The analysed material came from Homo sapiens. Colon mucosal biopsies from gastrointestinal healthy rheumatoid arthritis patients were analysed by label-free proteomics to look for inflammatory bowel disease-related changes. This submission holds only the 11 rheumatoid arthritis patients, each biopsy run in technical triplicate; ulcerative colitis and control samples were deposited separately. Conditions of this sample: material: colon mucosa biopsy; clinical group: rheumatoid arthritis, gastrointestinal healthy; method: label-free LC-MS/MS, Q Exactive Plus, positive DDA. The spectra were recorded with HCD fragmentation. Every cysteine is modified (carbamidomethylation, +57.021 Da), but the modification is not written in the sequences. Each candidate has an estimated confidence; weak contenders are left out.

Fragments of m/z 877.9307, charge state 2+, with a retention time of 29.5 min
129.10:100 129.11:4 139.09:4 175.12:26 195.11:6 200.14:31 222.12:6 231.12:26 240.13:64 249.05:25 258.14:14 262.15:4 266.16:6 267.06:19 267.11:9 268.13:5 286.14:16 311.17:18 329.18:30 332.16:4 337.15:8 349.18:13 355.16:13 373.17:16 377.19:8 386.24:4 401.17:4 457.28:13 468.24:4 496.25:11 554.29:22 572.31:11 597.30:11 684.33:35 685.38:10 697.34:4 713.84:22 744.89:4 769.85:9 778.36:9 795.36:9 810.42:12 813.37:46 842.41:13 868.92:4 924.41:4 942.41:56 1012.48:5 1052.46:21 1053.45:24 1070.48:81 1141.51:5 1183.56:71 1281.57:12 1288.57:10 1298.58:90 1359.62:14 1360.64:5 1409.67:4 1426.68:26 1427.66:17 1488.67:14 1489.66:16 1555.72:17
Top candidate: AKEKDIQEESTFSSR
How sure: very strong, 99%
Modified residues: none
Mass error: -0.8 ppm
Share of listed intensity explained: 71%
Protein match: Leucine-rich PPR motif-containing protein, mitochondrial (LRPPRC, P42704)
Location: 63-77
Observed mass: 1753.847 Da
Stretches of unproven order: none
Peak annotations: immonium R at 129.11 | y1 at 175.12 | b2 at 200.14 | KE-H2O internal at 240.13 | KE internal at 258.14 | y2 at 262.15 | b3-H2O at 311.17 | b3 at 329.18 | y3-NH3 at 332.16 | y3 at 349.18 | EKD-H2O internal at 355.16 | EKD internal at 373.17 | KEK internal at 386.24 | b4 at 457.28 | y4 at 496.25 | b5-H2O at 554.29 | b5 at 572.31 | y5 at 597.30 | y6 at 684.33 | b6 at 685.38 | y12 2+ at 713.84 | y13-NH3 2+ at 769.85 | y13 2+ at 778.36 | y7-H2O at 795.36 | y7 at 813.37 | y14 2+ at 842.41 | p-H2O 2+ at 868.92 | y8-H2O at 924.41 | y8 at 942.41 | y9-H2O at 1052.46 | y9-NH3 at 1053.45 | y9 at 1070.48 | y10 at 1183.56 | y11-NH3 at 1281.57 | y11 at 1298.58 | y12-NH3 at 1409.67 | y12 at 1426.68 | y13 at 1555.72